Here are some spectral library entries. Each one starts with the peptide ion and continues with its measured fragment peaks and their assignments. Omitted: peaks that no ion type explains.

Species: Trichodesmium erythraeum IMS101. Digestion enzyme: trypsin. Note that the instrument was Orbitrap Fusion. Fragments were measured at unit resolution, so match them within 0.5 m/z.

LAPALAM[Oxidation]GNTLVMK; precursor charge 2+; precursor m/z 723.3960
147.13=70 y1
185.13=49 b2
278.17=70 y2
282.15=100 b3
353.27=68 b4
466.22=54 b5
741.30=93 b8
762.32=86 y7
909.35=45 y8
980.47=67 y9
Chance of being right: 0.99

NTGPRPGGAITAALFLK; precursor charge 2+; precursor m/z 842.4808
129.21=48 y1-H2O
147.13=91 y1
216.04=86 b2
260.13=45 y2
407.19=77 y3
511.76=81 b11(2+)
547.31=43 b12(2+)
573.39=49 y5-H2O
808.40=57 b9
921.38=44 b10
1164.62=100 b13
1249.64=45 a14
1424.74=52 b15
Chance of being right: 0.99